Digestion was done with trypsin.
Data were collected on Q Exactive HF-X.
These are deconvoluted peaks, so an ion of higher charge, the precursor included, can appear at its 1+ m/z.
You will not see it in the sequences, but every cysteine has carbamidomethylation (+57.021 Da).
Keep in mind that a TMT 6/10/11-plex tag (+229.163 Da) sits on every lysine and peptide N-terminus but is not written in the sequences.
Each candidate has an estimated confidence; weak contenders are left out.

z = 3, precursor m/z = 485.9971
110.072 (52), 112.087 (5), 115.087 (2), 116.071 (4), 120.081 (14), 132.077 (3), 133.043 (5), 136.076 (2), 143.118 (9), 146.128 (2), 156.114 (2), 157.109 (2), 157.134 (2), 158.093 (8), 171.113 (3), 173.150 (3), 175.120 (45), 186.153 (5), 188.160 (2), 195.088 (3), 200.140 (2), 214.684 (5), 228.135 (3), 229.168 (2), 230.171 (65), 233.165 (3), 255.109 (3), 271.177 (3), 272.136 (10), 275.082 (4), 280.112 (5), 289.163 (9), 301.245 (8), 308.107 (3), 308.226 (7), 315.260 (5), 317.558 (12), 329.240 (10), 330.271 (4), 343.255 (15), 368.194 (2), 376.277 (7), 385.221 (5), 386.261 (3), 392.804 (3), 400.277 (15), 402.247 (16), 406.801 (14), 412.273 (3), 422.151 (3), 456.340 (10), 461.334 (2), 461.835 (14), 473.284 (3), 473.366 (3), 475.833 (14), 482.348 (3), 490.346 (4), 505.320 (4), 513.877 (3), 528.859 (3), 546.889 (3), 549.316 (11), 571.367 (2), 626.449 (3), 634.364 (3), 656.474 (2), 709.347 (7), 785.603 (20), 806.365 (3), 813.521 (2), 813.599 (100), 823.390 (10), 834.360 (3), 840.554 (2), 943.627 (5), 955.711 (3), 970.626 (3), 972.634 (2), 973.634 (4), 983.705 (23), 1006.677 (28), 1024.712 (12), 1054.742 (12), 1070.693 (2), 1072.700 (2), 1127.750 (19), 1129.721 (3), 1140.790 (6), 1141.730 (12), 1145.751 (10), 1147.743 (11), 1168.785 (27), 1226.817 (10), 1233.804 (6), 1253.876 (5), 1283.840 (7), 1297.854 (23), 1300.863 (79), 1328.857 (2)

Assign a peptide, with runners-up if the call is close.
  VAILKANLR, 0.99

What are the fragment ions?
cleaved tag (230.171), y1+ (175.120), b7+ (1168.785), b5+ (983.705), y8+ (1127.750), y3+ (402.247), b2+ (400.277), b6+ (1054.742), b1+ (329.240), y1-NH3+ (158.093), a1+ (301.245), a7+ (1140.790), R-NH3 immonium (112.087), y3-NH3+ (385.221), y6+ (943.627), y2-NH3+ (271.177), y7++ (528.859), y4+ (473.284), a5+ (955.711), b4+ (626.449), y5-NH3+ (813.521), y1-H2O+ (157.109)

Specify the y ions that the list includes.
y1, y3, y4, y6, y7 and y8.